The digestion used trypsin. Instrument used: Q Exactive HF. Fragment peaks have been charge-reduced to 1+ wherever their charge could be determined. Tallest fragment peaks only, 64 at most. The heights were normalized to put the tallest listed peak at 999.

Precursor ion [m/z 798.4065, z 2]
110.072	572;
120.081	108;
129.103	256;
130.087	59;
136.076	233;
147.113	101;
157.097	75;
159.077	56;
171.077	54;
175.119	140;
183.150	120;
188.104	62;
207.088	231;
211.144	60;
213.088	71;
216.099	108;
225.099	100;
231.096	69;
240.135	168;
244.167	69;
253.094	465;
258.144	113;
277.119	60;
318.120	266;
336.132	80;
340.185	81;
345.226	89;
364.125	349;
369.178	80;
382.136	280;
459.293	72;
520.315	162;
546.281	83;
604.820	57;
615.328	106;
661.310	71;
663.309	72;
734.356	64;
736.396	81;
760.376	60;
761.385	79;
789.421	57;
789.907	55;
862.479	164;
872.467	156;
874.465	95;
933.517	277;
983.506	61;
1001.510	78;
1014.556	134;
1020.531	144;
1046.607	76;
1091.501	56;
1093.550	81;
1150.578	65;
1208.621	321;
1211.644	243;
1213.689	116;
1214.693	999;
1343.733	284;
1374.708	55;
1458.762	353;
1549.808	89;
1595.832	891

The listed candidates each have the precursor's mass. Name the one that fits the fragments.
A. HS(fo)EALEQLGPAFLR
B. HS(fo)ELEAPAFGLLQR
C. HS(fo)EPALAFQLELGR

Choose C, HS(fo)EPALAFQLELGR. Per candidate, the matched b and y ions number 6 for A, 6 for B and 12 for C.

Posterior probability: 90%
Assignments: 175.119 is y(1), 345.226 is y(3), 862.479 is y(7), 933.517 is y(8), 1046.607 is y(9), 1214.693 is y(11), 1343.733 is y(12), 1458.762 is y(13), 253.094 is b(2), 382.136 is b(3), 663.309 is b(6), 734.356 is b(7), 364.125 is b(3)-H2O, 225.099 is a(2), 789.907 is prec-NH3²⁺, 110.072 is H immonium, 120.081 is F immonium